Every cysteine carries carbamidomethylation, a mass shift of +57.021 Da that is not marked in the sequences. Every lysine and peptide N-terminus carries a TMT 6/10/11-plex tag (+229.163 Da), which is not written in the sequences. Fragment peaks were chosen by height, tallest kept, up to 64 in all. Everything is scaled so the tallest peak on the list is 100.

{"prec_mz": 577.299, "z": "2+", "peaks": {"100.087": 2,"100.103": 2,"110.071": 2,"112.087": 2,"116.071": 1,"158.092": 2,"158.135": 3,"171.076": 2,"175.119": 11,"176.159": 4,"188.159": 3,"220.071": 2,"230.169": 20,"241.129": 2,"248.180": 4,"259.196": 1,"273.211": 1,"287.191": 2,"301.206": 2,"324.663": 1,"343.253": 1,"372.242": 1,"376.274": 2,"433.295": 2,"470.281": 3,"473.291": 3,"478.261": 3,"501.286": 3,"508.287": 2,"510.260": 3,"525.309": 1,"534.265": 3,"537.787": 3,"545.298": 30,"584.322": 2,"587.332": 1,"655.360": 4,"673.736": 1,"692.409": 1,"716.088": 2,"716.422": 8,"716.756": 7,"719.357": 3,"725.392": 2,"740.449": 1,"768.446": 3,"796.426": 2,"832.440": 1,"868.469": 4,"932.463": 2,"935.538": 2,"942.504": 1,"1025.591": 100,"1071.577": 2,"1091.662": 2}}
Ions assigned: y1 +R at 175.119 | b1 +A at 301.206 | b2 +A at 372.242 | b3 +E at 501.286 | b5 +M[Oxidation]A at 719.357 | b6 +L at 832.440 | y1-NH3 at 158.092 | b4-CH4SO at 584.322 | b5-CH4SO at 655.360 | b6-CH4SO at 768.446 | a1 at 273.211 | a3 at 473.291 | precursor-CH4SO^2 at 545.298 | Imm-R-NH3 at 112.087 | intact tag at 230.169
First choice: AAEM[Oxidation]ALM[Oxidation]R
Match probability: 0.90
Bond coverage: 6 of 7
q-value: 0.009

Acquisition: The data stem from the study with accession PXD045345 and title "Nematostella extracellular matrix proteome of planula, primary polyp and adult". Source organism: Nematostella vectensis. Recorded for this sample: material: decellularized mesoglea (extracellular matrix). Protease: trypsin. Note that the instrument was Q Exactive.